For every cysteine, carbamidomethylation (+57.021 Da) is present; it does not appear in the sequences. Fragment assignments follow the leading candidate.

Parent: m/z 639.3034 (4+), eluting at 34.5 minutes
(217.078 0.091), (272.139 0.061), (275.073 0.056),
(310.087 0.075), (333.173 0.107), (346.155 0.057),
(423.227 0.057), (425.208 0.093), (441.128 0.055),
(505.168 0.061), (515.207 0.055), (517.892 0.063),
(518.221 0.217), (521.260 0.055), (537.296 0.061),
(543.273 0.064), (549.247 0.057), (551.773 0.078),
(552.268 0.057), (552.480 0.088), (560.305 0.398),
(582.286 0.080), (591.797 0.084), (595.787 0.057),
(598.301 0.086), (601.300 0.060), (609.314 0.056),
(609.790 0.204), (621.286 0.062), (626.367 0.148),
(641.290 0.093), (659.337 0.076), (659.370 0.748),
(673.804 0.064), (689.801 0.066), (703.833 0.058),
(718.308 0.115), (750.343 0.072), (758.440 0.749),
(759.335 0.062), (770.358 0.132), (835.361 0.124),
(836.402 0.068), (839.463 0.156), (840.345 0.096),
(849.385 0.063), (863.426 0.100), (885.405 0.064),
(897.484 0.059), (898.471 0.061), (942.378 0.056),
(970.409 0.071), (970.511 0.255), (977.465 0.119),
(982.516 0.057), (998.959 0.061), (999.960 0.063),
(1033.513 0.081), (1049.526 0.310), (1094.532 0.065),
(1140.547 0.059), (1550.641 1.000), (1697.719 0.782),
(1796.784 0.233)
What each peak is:
- y5-NH3++, 272.139
- y3, 333.173
- b7-H2O++, 425.208
- y5-NH3, 543.273
- b9++, 552.268
- y5, 560.305
- b10++, 609.790
- y6, 659.370
- b11++, 689.801
- b12++, 718.308
- y7, 758.440
- b6, 770.358
- b14-H2O++, 840.345
- b7-H2O, 849.385
- b13, 1550.641
- b14, 1697.719
- b15, 1796.784
What it could be:
#1 HRPDYTPHVDCGDFVVVINADK - very strong
Modified residues: only the fixed ones
Chemical formula: C112H168N32O35S
Calculated mass: 2553.2071 Da
Mass error: -8.8 ppm
Intensity explained: 55%
Species: Caulobacter vibrioides
Order not shown by the fragments: H1-T6, P7-V9, I18-N19, A20-K22

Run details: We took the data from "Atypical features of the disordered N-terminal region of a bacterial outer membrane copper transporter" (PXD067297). The sample was prepared from Caulobacter vibrioides NA1000. Recorded for this sample: strain: NA1000; medium: PYE. The proteins were cleaved with trypsin. Measured on timsTOF Pro.